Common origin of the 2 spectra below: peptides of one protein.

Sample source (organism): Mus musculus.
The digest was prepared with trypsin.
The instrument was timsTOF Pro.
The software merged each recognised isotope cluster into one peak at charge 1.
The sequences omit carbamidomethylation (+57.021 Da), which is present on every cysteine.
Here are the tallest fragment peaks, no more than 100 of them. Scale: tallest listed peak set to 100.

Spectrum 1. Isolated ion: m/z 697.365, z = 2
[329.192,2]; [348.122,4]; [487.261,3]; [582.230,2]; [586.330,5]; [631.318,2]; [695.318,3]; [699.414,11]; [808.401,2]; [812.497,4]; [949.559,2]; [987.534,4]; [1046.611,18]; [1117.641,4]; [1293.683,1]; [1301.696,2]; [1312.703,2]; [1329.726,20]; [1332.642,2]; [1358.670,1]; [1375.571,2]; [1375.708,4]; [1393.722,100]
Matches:
- M[+15.9949]EAPHIIVGTPGR (99%)
Labelled peaks: y3 (329.192) | b3 (348.122) | y5 (487.261) | b5 (582.230) | y6 (586.330) | b6-CH4SO (631.318) | b6 (695.318) | y7 (699.414) | b7 (808.401) | y8 (812.497) | y9 (949.559) | y10 (1046.611) | y11 (1117.641) | p (1393.722)

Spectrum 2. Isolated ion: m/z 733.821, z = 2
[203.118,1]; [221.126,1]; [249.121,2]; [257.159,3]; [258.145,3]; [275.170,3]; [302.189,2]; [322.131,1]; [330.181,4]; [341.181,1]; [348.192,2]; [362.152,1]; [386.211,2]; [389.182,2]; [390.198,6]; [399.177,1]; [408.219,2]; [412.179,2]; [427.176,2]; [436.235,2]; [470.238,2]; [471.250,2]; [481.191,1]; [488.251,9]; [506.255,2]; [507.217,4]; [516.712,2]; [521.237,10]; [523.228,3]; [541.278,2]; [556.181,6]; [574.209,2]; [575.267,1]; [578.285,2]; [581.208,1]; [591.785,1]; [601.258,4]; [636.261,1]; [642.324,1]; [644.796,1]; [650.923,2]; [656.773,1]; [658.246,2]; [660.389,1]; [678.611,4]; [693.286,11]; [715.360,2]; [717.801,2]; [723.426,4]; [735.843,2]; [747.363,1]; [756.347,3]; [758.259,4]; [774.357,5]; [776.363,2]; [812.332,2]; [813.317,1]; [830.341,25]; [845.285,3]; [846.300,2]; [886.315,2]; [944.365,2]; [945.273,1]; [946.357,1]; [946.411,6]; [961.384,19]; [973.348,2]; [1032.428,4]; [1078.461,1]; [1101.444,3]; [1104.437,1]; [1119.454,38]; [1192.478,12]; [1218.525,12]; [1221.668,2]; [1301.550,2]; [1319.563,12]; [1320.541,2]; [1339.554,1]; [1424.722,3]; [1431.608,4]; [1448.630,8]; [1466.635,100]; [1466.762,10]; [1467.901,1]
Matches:
- FTVSAMHGDMDQK (99%)
Labelled peaks: a2 (221.126) | b2 (249.121) | y2-H2O (257.159) | y2-NH3 (258.145) | y2 (275.170) | b3-H2O (330.181) | b3 (348.192) | int(VSAM) (389.182) | y3 (390.198) | int(SAMH) (427.176) | y8++ (481.191) | b5-H2O (488.251) | b5 (506.255) | y9++ (516.712) | y4 (521.237) | y11-NH3++ (601.258) | y5 (636.261) | y6 (693.286) | b7-H2O (756.347) | b7 (774.357) | y7-H2O (812.332) | y7-NH3 (813.317) | y7 (830.341) | y8-NH3 (944.365) | b9 (946.411) | y8 (961.384) | y9 (1032.428) | y10-H2O (1101.444) | y10 (1119.454) | b11 (1192.478) | y11 (1218.525) | y12-H2O (1301.550) | y12 (1319.563) | b12 (1320.541) | p (1466.635)

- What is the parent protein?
  Eukaryotic initiation factor 4A-I (Eif4a1, P60843).

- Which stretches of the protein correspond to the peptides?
  MEAPHIIVGTPGR (149-161), FTVSAMHGDMDQK (297-309).

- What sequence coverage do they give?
  26 of its 406 residues (6%).